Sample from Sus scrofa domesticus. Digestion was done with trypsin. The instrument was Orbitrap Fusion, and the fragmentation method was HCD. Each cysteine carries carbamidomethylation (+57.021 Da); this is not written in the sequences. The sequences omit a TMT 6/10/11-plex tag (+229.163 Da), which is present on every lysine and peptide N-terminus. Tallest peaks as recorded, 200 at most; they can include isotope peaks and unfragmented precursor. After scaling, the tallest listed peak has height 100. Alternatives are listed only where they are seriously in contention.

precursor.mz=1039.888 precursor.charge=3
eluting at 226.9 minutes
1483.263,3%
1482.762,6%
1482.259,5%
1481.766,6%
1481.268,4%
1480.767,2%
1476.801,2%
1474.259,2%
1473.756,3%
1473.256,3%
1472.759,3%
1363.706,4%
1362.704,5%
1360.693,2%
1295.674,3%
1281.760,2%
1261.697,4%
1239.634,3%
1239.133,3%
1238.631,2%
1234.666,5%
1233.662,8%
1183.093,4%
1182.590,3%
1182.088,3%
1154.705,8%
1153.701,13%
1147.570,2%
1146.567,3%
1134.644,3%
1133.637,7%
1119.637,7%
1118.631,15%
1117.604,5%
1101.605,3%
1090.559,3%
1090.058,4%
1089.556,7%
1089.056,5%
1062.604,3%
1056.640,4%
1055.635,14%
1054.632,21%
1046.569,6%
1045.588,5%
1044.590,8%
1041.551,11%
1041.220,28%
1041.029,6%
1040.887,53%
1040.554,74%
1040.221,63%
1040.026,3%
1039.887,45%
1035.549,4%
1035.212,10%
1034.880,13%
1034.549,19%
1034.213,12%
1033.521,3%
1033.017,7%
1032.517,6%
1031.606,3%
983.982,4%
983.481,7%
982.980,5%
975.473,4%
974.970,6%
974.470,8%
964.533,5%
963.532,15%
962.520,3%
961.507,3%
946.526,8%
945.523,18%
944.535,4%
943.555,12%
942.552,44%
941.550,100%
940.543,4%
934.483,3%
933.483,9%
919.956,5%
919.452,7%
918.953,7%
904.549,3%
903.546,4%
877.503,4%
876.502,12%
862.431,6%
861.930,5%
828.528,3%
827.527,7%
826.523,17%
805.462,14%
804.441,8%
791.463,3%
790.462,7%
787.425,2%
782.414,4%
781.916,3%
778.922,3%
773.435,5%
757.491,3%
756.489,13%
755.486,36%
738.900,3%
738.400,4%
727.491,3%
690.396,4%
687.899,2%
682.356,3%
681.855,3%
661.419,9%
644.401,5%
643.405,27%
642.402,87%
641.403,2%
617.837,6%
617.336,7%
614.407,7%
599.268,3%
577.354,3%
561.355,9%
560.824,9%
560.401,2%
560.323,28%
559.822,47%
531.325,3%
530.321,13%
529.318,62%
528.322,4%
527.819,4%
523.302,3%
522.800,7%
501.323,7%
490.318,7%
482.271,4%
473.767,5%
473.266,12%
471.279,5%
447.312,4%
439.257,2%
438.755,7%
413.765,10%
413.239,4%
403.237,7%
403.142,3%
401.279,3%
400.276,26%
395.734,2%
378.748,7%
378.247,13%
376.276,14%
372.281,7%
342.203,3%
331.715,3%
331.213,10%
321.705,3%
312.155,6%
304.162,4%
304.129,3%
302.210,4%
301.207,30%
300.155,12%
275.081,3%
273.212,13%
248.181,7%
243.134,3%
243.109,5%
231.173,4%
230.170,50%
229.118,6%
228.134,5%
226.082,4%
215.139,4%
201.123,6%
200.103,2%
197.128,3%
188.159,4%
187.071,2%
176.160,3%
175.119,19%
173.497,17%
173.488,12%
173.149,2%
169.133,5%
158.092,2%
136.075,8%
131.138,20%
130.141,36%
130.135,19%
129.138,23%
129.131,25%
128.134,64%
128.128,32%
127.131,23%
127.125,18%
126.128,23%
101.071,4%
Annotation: 175.12 -> y_1+; 304.16 -> y_2+; 661.42 -> y_3+; 331.21 -> y_3++; 790.46 -> y_4+; 395.73 -> y_4++; 903.55 -> y_5+; 1031.61 -> y_6+; 1118.63 -> y_7+; 559.82 -> y_7++; 1233.66 -> y_8+; 617.34 -> y_8++; 1362.70 -> y_9+; 681.86 -> y_9++; 738.40 -> y_10++; 781.92 -> y_11++; 861.93 -> y_12++; 918.95 -> y_13++; 982.98 -> y_14++; 1032.52 -> y_15++; 1089.06 -> y_16++; 1146.57 -> y_17++; 1182.09 -> y_18++; 1238.63 -> y_19++; 301.21 -> b_1+; 400.28 -> b_2+; 529.32 -> b_3+; 642.40 -> b_4+; 755.49 -> b_5+; 826.52 -> b_6+; 941.55 -> b_7+; 1054.63 -> b_8+; 1153.70 -> b_9+; 1281.76 -> b_10+; 158.09 -> y_1-NH3+; 643.41 -> y_3-H2O+; 773.44 -> y_4-NH3+; 1101.61 -> y_7-NH3+; 974.47 -> y_14-NH3++; 273.21 -> a_1+; 372.28 -> a_2+; 501.32 -> a_3+; 614.41 -> a_4+; 727.49 -> a_5+; 1034.21 -> precursor-NH3+++; 1039.89 -> precursor+++; 187.07 -> AD internal; 201.12 -> SL internal; 215.14 -> EL-CO internal; 228.13 -> VQ internal; 229.12 -> VE internal; 243.11 -> QN internal; 243.13 -> EL internal; 275.08 -> NC internal; 300.16 -> LAD internal; 342.20 -> VEL internal; 403.14 -> QNC internal; 413.24 -> LLAD internal; 101.07 -> Q immonium; 230.17 -> tag ion; 126.13 -> tag reporter; 127.13 -> tag reporter; 127.13 -> tag reporter; 128.13 -> tag reporter; 128.13 -> tag reporter; 129.13 -> tag reporter; 129.14 -> tag reporter; 130.14 -> tag reporter; 130.14 -> tag reporter; 131.14 -> tag reporter; 231.17 -> tag ion isotope; 302.21 -> b_1+ isotope; 331.72 -> y_3++ isotope; 401.28 -> b_2+ isotope; 530.32 -> b_3+ isotope; 531.33 -> b_3+ 2nd isotope; 560.32 -> y_7++ isotope; 560.82 -> y_7++ 2nd isotope; 617.84 -> y_8++ isotope; 682.36 -> y_9++ isotope; 738.90 -> y_10++ isotope; 756.49 -> b_5+ isotope; 757.49 -> b_5+ 2nd isotope; 782.41 -> y_11++ isotope; 791.46 -> y_4+ isotope; 827.53 -> b_6+ isotope; 828.53 -> b_6+ 2nd isotope; 862.43 -> y_12++ isotope; 904.55 -> y_5+ isotope; 919.45 -> y_13++ isotope; 919.96 -> y_13++ 2nd isotope; 942.55 -> b_7+ isotope; 943.56 -> b_7+ 2nd isotope; 974.97 -> y_14-NH3++ isotope; 975.47 -> y_14-NH3++ 2nd isotope; 983.48 -> y_14++ isotope; 983.98 -> y_14++ 2nd isotope; 1033.02 -> y_15++ isotope; 1033.52 -> y_15++ 2nd isotope; 1034.55 -> precursor-NH3+++ isotope; 1034.88 -> precursor-NH3+++ 2nd isotope; 1035.21 -> precursor-NH3+++ 3rd isotope; 1040.22 -> precursor+++ isotope; 1040.55 -> precursor+++ 2nd isotope; 1040.89 -> precursor+++ 3rd isotope; 1055.64 -> b_8+ isotope; 1056.64 -> b_8+ 2nd isotope; 1089.56 -> y_16++ isotope; 1090.06 -> y_16++ 2nd isotope; 1090.56 -> y_16++ 3rd isotope; 1119.64 -> y_7+ isotope; 1154.71 -> b_9+ isotope; 1182.59 -> y_18++ isotope; 1183.09 -> y_18++ 2nd isotope; 1234.67 -> y_8+ isotope; 1239.13 -> y_19++ isotope; 1239.63 -> y_19++ 2nd isotope; 1363.71 -> y_9+ isotope
Match: AVELLADIVQNCSLEDSQIEKER
Match probability: 99%
Other candidates: -
Modified residues: only the fixed ones
Elemental formula: C127[13C]8H227N33[15N]2O46S
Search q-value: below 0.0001
Protein: Cytochrome b-c1 complex subunit 1, mitochondrial (UQCRC1, A0A4X1T0P2)
Location: 151-173
Organism: Sus scrofa
Observed mass: 3116.642 Da